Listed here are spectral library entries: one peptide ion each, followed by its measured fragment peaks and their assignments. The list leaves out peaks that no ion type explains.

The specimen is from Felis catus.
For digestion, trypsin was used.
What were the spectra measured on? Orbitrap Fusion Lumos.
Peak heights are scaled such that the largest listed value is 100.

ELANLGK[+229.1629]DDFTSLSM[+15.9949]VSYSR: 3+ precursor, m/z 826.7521
120.081 | 39 = Imm-F
136.075 | 13 = Imm-Y
175.119 | 26 = y1
215.139 | 33 = a2
230.170 | 64 = whole tag
243.134 | 22 = b2
262.153 | 12 = y2
425.213 | 17 = y3
512.247 | 36 = y4
526.800 | 29 = b8-18^2+
535.807 | 39 = b8^2+
584.805 | 14 = b9-17^2+
593.319 | 46 = b9^2+
611.315 | 26 = y5
645.340 | 18 = internal GK[+229.1629]DD
758.349 | 12 = y6
781.384 | 100 = y7-64
845.383 | 37 = y7
894.469 | 56 = y8-64
937.482 | 40 = y15-64^2+
969.479 | 16 = y15^2+
981.500 | 92 = y9-64
1045.496 | 25 = y9
1082.549 | 87 = y10-64
1146.547 | 37 = y10
1229.616 | 37 = y11-64
1344.643 | 32 = y12-64
1459.664 | 37 = y13-64
Est. probability: 0.99

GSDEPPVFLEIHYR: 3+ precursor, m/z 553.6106
110.071 | 6 = Imm-H
117.066 | 13 = a2
120.081 | 25 = Imm-F
145.061 | 12 = b2
169.133 | 45 = internal PV-28
175.119 | 13 = y1
185.056 | 17 = internal SD-18
195.113 | 10 = internal PP
197.128 | 26 = internal PV
203.066 | 8 = internal SD
217.082 | 9 = internal DE-28
233.165 | 6 = internal FL-28
238.124 | 7 = y3^2+
242.077 | 39 = b3-18
245.077 | 24 = internal DE
260.087 | 13 = b3
261.159 | 6 = internal FL
294.182 | 8 = internal PPV
338.182 | 12 = y2
344.197 | 13 = internal PVF
371.120 | 6 = b4-18
441.249 | 9 = internal PPVF
458.213 | 8 = y3-17
475.241 | 26 = y3
489.265 | 13 = y7^2+
538.797 | 7 = y8^2+
587.324 | 36 = y9^2+
635.851 | 100 = y10^2+
683.377 | 8 = internal PPVFLE
717.367 | 44 = y5
830.451 | 56 = y6
960.490 | 5 = y7-17
977.518 | 99 = y7
1076.587 | 35 = y8
1173.637 | 62 = y9
Est. probability: 0.99